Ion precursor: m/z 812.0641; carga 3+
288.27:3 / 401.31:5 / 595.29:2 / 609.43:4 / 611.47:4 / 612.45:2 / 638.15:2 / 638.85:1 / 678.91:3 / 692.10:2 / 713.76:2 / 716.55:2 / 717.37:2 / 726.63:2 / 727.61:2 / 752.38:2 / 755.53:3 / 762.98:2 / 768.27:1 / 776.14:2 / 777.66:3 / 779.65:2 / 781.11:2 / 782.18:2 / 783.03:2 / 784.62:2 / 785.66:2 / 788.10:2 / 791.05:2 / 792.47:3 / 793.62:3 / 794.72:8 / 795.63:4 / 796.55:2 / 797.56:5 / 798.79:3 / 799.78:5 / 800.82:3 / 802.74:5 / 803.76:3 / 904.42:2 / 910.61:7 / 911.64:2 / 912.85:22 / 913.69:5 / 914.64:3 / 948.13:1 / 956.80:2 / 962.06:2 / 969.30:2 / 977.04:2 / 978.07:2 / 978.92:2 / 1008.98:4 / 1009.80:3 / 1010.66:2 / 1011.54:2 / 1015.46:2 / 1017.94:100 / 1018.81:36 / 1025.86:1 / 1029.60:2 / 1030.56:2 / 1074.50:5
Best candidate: TGEIPIPYKPDVDVDSVEW[+3.9949]DR (confidence 85%)
Mods: oxidation to kynurenine on W19
Calculated monoisotopic mass: 2433.1700 Da
Mass error: +0.2 ppm
Share of listed intensity explained: 47%
Order taken from the database: T1-E3, P5-I6, P7-D13, D15-V17, E18-R21
Fragment matches: 609.43 is y4, 910.61 is y7, 912.85 is y15^2, 1017.94 is y17^2, 288.27 is b3, 401.31 is b4, 611.47 is b6, 713.76 is b13^2, 612.45 is b6+i, 911.64 is y7+i

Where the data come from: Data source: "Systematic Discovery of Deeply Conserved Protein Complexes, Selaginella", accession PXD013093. Species sampled: Selaginella moellendorffii. Sample conditions: run type: fraction series; material: green tissue; extract: native protein extract, size exclusion chromatography; fraction: SEC fraction 12. Proteins were digested with trypsin. MS instrument: Orbitrap Fusion Lumos. Fragment masses are of low resolution, good to about 0.5 m/z.